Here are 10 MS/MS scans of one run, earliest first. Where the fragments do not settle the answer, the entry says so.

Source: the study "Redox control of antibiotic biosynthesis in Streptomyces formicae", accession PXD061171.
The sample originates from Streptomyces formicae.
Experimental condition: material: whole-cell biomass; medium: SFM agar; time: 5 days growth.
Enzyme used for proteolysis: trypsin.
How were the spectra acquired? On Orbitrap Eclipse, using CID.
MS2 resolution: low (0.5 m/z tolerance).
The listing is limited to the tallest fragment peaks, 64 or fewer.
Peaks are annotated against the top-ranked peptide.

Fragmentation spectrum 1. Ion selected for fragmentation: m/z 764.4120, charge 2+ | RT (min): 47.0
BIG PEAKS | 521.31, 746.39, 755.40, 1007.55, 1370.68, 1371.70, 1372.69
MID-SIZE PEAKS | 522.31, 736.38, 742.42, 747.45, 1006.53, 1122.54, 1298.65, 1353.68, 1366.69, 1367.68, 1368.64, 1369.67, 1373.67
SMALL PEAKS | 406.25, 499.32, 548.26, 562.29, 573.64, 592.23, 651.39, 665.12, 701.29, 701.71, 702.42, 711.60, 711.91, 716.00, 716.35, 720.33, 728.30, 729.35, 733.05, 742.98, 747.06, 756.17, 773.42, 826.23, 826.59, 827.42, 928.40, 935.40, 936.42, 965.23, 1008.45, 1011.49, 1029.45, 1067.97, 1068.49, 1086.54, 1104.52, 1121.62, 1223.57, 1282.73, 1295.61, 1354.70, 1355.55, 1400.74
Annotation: 499.32 [y5] | 701.29 [y7 +TT] | 935.40 [y9 +YA] | 1006.53 [y10 +A] | 1121.62 [y11 +D] | 406.25 [b1 +(tmtpro)-T] | 521.31 [b2 +D] | 592.23 [b3 +A] | 826.59 [b5 +YA] | 1104.52 [y11-NH3] | 522.31 [b2 M+1]
Putative peptide: (tmtpro)-TDAYATTGPVAR via the M+1 peak [favoured]

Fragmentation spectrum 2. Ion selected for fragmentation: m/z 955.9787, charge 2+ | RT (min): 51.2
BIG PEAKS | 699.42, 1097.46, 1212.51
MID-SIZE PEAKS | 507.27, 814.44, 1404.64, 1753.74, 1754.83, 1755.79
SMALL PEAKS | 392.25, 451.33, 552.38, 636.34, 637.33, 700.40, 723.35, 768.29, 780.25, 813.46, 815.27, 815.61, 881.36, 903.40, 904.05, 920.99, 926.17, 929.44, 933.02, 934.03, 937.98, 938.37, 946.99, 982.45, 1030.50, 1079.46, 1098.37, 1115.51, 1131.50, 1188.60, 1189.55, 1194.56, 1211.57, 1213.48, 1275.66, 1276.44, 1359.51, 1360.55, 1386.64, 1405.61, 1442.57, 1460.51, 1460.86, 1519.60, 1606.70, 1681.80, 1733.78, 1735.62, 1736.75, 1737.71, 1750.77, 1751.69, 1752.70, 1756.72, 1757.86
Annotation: 451.33 [y1 +K(tmtpro)] | 552.38 [y2 +T] | 699.42 [y3 +F] | 814.44 [y4 +N(deam)] | 929.44 [y5 +D] | 1030.50 [y6 +T] | 1131.50 [y7 +T] | 1188.60 [y8 +G] | 1275.66 [y9 +S] | 1404.64 [y10 +E] | 1519.60 [y11 +D] | 392.25 [b1 +(tmtpro)-S] | 507.27 [b2 +D] | 636.34 [b3 +E] | 723.35 [b4 +S] | 780.25 [b5 +G] | 881.36 [b6 +T] | 982.45 [b7 +T] | 1097.46 [b8 +D] | 1212.51 [b9 +N(deam)] | 1359.51 [b10 +F] | 1460.51 [b11 +T] | 1386.64 [y10-H2O] | 1079.46 [b8-H2O] | 1194.56 [b9-H2O] | 1442.57 [b11-H2O] | 946.99 [p-H2O 2+] | 637.33 [b3 M+1] | 700.40 [y3 M+1] | 815.27 [y4 M+1] | 1098.37 [b8 M+1] | 1189.55 [y8 M+1] | 1213.48 [b9 M+1] | 1360.55 [b10 M+1] | 1405.61 [y10 M+1]
Putative peptide: (tmtpro)-SDESGTTDN(deam)FTK(tmtpro) [secure]
Backbone bonds with an ion: 11 of 11

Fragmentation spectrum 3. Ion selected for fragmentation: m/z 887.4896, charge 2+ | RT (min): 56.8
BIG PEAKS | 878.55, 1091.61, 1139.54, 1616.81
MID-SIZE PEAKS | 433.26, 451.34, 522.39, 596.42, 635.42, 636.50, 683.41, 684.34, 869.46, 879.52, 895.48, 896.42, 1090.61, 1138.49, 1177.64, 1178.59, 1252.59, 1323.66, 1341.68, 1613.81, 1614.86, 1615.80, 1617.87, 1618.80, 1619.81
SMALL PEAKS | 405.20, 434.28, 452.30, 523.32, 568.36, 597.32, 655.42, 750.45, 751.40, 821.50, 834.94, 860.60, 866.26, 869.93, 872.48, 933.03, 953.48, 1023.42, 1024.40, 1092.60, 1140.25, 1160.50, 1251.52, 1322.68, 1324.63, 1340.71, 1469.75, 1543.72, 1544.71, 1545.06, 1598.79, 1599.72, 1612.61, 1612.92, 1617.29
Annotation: 451.34 [y1 +K(tmtpro)] | 522.39 [y2 +A] | 635.42 [y3 +I] | 750.45 [y4 +D] | 821.50 [y5 +A] | 878.55 [y6 +G] | 1090.61 [y8 +PD] | 1177.64 [y9 +S] | 1340.71 [y10 +Y] | 433.26 [b1 +(tmtpro)-Q] | 596.42 [b2 +Y] | 683.41 [b3 +S] | 895.48 [b5 +PD] | 1023.42 [b7 +GA] | 1138.49 [b8 +D] | 1251.52 [b9 +I] | 1322.68 [b10 +A] | 860.60 [y6-H2O] | 1323.66 [y10-NH3] | 405.20 [a1] | 568.36 [a2] | 655.42 [a3] | 523.32 [y2 M+1] | 684.34 [b3 M+1] | 751.40 [y4 M+1] | 879.52 [y6 M+1] | 1324.63 [y10-NH3 M+1]
Putative peptide: (tmtpro)-QYSPDGADIAK(tmtpro) via the M+1 peak [secure]
Backbone bonds with an ion: 9 of 10

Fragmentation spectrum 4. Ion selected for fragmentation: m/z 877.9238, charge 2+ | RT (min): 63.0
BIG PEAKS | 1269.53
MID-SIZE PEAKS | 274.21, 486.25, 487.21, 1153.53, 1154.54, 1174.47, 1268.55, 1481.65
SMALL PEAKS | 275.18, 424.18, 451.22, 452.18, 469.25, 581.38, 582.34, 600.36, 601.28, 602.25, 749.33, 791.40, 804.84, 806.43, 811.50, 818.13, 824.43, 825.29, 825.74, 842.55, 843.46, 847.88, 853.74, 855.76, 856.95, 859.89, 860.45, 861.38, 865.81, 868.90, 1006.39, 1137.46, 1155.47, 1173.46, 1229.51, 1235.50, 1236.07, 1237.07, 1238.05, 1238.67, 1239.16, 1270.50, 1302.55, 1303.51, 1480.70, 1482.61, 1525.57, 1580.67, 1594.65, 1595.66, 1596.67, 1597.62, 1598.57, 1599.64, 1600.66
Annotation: 274.21 [y2 +VR] | 486.25 [y4 +PD] | 601.28 [y5 +D] | 1173.46 [y11] | 1302.55 [y12 +E] | 452.18 [b1 +(tmtpro)-F] | 581.38 [b2 +E] | 749.33 [b4 +PA] | 806.43 [b5 +G] | 1153.53 [b8 +MTD] | 1268.55 [b9 +D] | 1480.70 [b11 +PD] | 469.25 [y4-NH3] | 424.18 [a1]
Putative peptide: (tmtpro)-FEPAGMTDDPDVR via the M+1 peak [secure]
Backbone bonds with an ion: 7 of 12

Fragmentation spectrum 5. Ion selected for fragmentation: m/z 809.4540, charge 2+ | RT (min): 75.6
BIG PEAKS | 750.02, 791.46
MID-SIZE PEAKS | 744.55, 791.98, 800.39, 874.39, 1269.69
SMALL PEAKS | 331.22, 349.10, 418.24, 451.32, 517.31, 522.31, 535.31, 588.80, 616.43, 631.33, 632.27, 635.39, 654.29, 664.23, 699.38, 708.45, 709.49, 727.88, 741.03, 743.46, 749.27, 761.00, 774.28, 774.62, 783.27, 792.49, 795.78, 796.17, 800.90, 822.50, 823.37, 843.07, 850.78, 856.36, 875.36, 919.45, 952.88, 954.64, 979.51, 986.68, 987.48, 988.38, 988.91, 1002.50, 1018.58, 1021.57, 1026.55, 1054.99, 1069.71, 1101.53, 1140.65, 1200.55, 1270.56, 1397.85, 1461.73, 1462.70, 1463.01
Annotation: 349.10 [y3 +QTT] | 664.23 [y6 +DAE] | 874.39 [y8 +PL] | 1002.50 [y9 +Q] | 1101.53 [y10 +V] | 1200.55 [y11 +V] | 418.24 [b1 +(tmtpro)-I] | 517.31 [b2 +V] | 616.43 [b3 +V] | 744.55 [b4 +Q] | 954.64 [b6 +PL] | 1069.71 [b7 +D] | 1140.65 [b8 +A] | 1269.69 [b9 +E] | 1397.85 [b10 +Q] | 331.22 [y3-H2O] | 856.36 [y8-H2O] | 800.39 [p-H2O 2+] | 875.36 [y8 M+1] | 1270.56 [b9 M+1]
Putative peptide: (tmtpro)-IVVQPLDAEQTT [secure]
Backbone bonds with an ion: 9 of 11

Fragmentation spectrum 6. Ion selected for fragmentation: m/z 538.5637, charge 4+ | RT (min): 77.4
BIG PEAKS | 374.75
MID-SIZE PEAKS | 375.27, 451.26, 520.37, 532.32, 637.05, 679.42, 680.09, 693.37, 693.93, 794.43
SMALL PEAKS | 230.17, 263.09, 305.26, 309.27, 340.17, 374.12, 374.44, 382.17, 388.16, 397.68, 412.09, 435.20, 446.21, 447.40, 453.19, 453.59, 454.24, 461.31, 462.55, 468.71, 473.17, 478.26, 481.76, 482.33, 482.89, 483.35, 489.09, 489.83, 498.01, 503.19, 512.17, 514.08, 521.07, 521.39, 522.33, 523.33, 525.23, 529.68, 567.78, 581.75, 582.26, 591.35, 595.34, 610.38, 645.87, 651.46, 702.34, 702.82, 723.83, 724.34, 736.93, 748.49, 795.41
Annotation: 451.26 [y1 +K(tmtpro)] | 522.33 [y2 +A] | 748.49 [y4 +PE] | 374.75 [y4 2+] | 736.93 [y11 2+] | 461.31 [b2 +(tmtpro)-GV] | 532.32 [b3 +A] | 794.43 [b5 +FD] | 645.87 [b10 2+] | 702.34 [b11 2+ +L] | 637.05 [b10-H2O 2+] | 693.37 [b11-H2O 2+] | 481.76 [b7 2+ or y6 2+] | 679.42 [b4 or y10 2+] | 795.41 [b5 M+1]
Putative peptide: (tmtpro)-GVAFDPAVQTLPEAK(tmtpro) [secure]
Backbone bonds with an ion: 8 of 14

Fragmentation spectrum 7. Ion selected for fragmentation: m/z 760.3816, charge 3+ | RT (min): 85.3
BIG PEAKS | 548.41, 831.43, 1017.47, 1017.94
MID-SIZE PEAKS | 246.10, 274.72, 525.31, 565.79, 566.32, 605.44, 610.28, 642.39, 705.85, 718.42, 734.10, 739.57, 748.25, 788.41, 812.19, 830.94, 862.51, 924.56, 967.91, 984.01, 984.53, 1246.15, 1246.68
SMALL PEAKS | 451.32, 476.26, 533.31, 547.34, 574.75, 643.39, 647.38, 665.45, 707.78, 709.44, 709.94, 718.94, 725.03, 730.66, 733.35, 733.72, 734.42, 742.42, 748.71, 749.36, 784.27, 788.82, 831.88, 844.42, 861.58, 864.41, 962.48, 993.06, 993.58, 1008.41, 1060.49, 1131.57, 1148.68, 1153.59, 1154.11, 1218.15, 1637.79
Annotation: 246.10 [y2 +RA] | 642.39 [y6] | 844.42 [y8 +SD] | 1060.49 [y10 +DT] | 1131.57 [y11 +A] | 566.32 [y11 2+] | 548.41 [b2 +(tmtpro)-WG] | 647.38 [b3 +V] | 962.48 [b5 +EW] | 1148.68 [b7 +SV] | 718.42 [b10 2+ +ADT] | 1637.79 [b12 +SD] | 967.91 [b15 2+ +PEA] | 1017.47 [b16 2+ +V] | 709.44 [b10-H2O 2+] | 643.39 [y6 M+1]
Putative peptide: (tmtpro)-WGVEWSVADTSDPEAVRA [probable]
Backbone bonds with an ion: 9 of 17

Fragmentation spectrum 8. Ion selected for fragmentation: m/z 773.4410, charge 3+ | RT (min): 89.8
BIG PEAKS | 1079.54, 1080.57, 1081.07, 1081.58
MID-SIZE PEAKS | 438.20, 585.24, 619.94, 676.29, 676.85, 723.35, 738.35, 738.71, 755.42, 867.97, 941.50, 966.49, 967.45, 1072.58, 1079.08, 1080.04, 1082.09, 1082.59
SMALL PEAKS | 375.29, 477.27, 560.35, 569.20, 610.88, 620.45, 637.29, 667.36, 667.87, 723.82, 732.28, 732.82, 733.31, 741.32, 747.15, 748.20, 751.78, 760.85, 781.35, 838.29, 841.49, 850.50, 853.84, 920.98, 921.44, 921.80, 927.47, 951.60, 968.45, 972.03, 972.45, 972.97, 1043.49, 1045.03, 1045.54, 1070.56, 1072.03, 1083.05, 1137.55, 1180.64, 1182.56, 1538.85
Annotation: none
Putative peptide: no confident match

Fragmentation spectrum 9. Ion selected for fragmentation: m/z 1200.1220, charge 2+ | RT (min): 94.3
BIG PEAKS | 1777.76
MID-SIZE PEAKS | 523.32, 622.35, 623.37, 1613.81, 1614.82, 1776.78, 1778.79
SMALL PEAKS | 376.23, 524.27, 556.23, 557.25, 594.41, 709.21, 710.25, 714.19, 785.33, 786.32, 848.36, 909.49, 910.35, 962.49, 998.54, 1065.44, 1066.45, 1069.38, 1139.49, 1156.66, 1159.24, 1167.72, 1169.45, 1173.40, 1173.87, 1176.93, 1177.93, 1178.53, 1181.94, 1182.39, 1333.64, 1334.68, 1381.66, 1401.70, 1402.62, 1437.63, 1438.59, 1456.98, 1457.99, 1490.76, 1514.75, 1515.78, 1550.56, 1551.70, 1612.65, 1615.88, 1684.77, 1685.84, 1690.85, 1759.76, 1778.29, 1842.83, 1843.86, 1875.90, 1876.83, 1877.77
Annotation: 524.27 [y3 +WYR] | 710.25 [y5 +GQ(deam)] | 910.35 [y7 +AE] | 1066.45 [y9 +GV] | 1381.66 [y12 +SVE] | 1438.59 [y13 +G] | 1551.70 [y14 +L] | 1777.76 [y16 +PE] | 1876.83 [y17 +V] | 376.23 [b1 +(tmtpro)-A] | 523.32 [b2 +F] | 622.35 [b3 +V] | 848.36 [b5 +PE] | 1333.64 [b10] | 1875.90 [b16] | 1178.53 [y10-NH3] | 1759.76 [y16-H2O] | 594.41 [a3] | 623.37 [b3 M+1] | 1334.68 [b10 M+1] | 1877.77 [y17 M+1]
Putative peptide: (tmtpro)-AFVPELGSVEGVAEGQ(deam)WYR [favoured]; (tmtpro)-AFVPELGSVEGVAEGQWYR via the M+1 peak [outside chance]
The 1 Da shift has two readings: isotope or deamidation.

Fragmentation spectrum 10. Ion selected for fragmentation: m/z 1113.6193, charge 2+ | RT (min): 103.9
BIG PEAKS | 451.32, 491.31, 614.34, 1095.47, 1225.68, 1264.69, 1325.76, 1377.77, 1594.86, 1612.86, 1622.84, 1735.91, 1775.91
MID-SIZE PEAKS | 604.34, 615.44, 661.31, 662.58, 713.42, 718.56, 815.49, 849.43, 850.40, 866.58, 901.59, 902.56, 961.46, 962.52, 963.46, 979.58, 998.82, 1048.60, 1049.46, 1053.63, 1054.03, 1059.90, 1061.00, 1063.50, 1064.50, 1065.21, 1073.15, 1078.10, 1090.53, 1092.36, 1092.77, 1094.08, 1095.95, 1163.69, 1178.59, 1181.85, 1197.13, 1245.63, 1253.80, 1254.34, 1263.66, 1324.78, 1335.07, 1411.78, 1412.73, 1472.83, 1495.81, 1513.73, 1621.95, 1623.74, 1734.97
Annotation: 451.32 [y1 +K(tmtpro)] | 614.34 [y2 +Y] | 713.42 [y3 +V] | 901.59 [y5 +ST] | 1048.60 [y6 +F] | 1163.69 [y7 +N(deam)] | 1264.69 [y8 +T] | 1377.77 [y9 +L] | 1622.84 [y12 +GGM] | 1735.91 [y13 +L] | 491.31 [b1 +(tmtpro)-W] | 604.34 [b2 +L] | 661.31 [b3 +G] | 718.56 [b4 +G] | 849.43 [b5 +M] | 962.52 [b6 +L] | 1063.50 [b7 +T] | 1178.59 [b8 +N(deam)] | 1325.76 [b9 +F] | 1513.73 [b11 +ST] | 1612.86 [b12 +V] | 1775.91 [b13 +Y] | 1495.81 [b11-H2O] | 1594.86 [b12-H2O] | 615.44 [y2 M+1] | 1049.46 [y6 M+1] | 1064.50 [b7 M+1] | 1623.74 [y12 M+1]
Putative peptide: (tmtpro)-WLGGMLTN(deam)FSTVYK(tmtpro) [probable]
Backbone bonds with an ion: 12 of 13